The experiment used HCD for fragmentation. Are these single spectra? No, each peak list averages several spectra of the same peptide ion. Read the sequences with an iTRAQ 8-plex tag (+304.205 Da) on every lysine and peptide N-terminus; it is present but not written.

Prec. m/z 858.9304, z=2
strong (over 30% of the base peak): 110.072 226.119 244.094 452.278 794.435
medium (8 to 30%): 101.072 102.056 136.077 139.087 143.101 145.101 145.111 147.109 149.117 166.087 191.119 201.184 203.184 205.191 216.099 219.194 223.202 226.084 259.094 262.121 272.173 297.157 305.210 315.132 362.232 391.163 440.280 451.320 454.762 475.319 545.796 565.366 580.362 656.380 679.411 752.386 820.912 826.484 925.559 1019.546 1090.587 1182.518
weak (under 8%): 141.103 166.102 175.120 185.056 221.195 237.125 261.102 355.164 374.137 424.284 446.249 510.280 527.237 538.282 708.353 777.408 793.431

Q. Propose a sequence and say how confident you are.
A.
- FLNDPQAFNEAF (0.99)

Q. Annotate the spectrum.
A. imm(Q) 101.07 | imm(E) 102.06 | y1 166.09 | y2 237.13 | int PQA 297.16 | tag ion 305.21 | int NEA 315.13 | int FNE 391.16 | a1 424.28 | b1 452.28 | b2 565.37 | b3 679.41 | b4-NH3 777.41 | b4 794.44 | b6 1019.55 | b7 1090.59